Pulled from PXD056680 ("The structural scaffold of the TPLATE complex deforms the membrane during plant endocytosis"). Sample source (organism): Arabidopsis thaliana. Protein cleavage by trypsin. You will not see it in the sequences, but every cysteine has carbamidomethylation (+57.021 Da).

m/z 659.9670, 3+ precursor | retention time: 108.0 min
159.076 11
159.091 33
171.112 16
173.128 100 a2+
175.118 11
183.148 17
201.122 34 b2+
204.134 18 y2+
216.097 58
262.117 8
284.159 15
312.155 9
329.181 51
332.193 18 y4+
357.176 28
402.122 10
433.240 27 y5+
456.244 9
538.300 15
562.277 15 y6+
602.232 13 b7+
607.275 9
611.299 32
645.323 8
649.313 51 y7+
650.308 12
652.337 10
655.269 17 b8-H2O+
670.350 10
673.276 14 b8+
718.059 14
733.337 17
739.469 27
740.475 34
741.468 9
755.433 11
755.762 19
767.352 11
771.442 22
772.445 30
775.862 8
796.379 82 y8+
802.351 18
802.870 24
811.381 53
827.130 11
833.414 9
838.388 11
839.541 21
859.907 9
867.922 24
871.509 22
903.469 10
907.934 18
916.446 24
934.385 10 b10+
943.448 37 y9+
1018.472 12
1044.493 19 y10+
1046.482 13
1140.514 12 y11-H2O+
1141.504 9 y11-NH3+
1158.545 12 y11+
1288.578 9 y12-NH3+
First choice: TVGGGDDAFNTFFSETGAGK (confidence 99%)
Error: +2.0 ppm
Matched intensity: 37%
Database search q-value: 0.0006
Precursor neutral mass: 1976.879 Da